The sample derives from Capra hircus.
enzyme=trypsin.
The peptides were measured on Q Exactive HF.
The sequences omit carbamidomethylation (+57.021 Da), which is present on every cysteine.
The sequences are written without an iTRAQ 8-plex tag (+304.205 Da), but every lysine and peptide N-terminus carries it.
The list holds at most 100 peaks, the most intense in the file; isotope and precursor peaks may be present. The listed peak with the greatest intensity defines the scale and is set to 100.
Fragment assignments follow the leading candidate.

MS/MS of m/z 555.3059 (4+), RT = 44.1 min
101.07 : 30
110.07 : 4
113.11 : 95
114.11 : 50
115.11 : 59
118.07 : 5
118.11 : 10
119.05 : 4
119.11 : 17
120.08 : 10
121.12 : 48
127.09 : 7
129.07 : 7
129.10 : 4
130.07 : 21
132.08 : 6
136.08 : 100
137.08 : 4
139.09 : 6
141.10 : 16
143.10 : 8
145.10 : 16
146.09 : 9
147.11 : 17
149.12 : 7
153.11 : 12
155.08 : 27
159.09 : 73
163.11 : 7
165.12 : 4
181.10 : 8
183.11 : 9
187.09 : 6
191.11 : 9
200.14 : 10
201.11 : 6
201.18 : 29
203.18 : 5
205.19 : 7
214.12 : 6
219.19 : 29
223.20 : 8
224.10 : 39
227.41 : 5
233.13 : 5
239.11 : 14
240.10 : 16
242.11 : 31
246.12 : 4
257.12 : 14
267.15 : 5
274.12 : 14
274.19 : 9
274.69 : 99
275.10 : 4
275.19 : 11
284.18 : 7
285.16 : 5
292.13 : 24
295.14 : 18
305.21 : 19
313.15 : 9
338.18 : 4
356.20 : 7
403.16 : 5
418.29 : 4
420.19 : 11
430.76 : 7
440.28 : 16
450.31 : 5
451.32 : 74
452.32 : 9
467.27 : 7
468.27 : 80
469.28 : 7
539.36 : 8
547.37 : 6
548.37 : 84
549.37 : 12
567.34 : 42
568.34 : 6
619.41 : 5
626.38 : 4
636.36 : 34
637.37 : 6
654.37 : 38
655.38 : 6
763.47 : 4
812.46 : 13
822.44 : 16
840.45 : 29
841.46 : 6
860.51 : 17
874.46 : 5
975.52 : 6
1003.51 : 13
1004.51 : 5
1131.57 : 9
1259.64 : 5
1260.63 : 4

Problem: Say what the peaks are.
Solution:
- 451.32: y1
- 548.37: y2
- 274.69: y2++
- 619.41: y3
- 763.47: y5
- 860.51: y6
- 430.76: y6++
- 468.27: b1
- 567.34: b2
- 654.37: b3
- 840.45: b4
- 1003.51: b5
- 1131.57: b6
- 1259.64: b7
- 636.36: b3-H2O
- 822.44: b4-H2O
- 440.28: a1
- 626.38: a3
- 812.46: a4
- 975.52: a5
- 127.09: internal-PG-CO
- 155.08: internal-PG
- 224.10: internal-PGS-H2O
- 242.11: internal-PGS
- 246.12: internal-SW-CO
- 257.12: internal-QQ
- 274.12: internal-SW
- 292.13: internal-YQ
- 313.15: internal-PGSA
- 420.19: internal-YQQ
- 101.07: imm. Q
- 136.08: imm. Y
- 159.09: imm. W
- 305.21: tag ion
- 113.11: reporter ion
- 114.11: reporter ion
- 115.11: reporter ion
- 118.11: reporter ion
- 119.11: reporter ion
- 121.12: reporter ion
- 137.08: imm. Y isotope
- 275.19: y2++ isotope
- 452.32: y1 isotope
- 469.28: b1 isotope
- 549.37: y2 isotope
- 568.34: b2 isotope
- 637.37: b3-H2O isotope
- 655.38: b3 isotope
- 841.46: b4 isotope
- 1004.51: b5 isotope

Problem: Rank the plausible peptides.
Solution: YVSWYQQVPGSAPK
Confidence: very strong, 99%

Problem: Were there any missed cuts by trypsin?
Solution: No.